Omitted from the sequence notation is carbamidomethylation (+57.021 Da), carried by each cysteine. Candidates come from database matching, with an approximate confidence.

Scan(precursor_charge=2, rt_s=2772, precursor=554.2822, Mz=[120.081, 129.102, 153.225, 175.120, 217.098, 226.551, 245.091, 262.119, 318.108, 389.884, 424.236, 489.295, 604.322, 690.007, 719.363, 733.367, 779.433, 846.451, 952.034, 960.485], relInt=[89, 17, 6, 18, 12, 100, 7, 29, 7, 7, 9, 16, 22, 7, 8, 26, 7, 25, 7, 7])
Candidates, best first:
1. FNLEDWKR [99%]
Mods: none; Mass error: -0.9 ppm; Matched intensity: 56%; Cleavages seen: 6 of 7; Precursor neutral mass: 1106.550 Da; Cleavage: one end was not made by the enzyme
Explained peaks: 120.081: immonium F, 175.120: y1, 245.091: b2-NH3, 262.119: b2, 489.295: y3, 604.322: y4, 733.367: y5, 846.451: y6, 960.485: y7

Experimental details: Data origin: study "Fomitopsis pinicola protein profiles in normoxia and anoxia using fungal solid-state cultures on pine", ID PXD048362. The analysed material came from Fomitopsis pinicola. Peptides were generated by digestion with trypsin. Tandem mass spectra were obtained on Orbitrap Exploris 480.